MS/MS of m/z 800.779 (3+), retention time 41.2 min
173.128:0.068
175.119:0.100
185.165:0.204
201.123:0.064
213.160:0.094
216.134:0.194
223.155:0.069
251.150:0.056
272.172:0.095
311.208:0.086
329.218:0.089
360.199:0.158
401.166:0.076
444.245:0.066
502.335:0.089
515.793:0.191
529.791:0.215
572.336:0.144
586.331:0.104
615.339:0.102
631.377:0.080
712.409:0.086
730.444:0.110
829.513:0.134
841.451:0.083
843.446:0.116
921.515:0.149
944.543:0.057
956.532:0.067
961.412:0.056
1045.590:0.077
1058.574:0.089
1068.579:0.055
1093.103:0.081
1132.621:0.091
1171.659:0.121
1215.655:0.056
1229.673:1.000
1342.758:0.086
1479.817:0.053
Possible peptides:
  SKLDGLLGHHIPSTDVVEILTR (0.99)
PTMs: none
Formula: C106H178N30O33
Calculated mass: 2399.3173 Da
Explained intensity: 69%
Bonds covered: 14 of 21
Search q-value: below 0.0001
From protein: Phenylalanine--tRNA ligase beta subunit (pheT, B6EN07)
Protein positions: 411-432
Peaks accounted for:
1229.673	y11
529.791	b10++
216.134	b2
921.515	b9
829.513	y7
1171.659	b11
730.444	y6
586.331	b11++
615.339	y11++
175.119	y1
1132.621	y10
329.218	b3
502.335	y4
1058.574	b10
1342.758	y12
311.208	b3-H2O
1093.103	y20++
631.377	y5
1045.590	y9
401.166	PSTD internal
223.155	HI-CO internal
444.245	b4
944.543	y8
251.150	HI internal
1479.817	y13

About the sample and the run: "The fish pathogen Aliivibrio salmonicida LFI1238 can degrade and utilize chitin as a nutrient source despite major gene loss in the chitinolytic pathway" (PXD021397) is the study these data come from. The sample analysed here came from Aliivibrio salmonicida LFI1238. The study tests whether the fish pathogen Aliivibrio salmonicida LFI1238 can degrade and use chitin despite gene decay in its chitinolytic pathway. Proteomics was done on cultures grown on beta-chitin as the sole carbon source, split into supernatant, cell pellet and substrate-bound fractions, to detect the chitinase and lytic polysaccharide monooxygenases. Experimental condition: strain: LFI1238; medium: minimal medium with 1% beta-chitin as sole carbon source; time: mid-exponential phase. The proteins underwent trypsin digestion. Data were collected with HCD fragmentation on Q Exactive.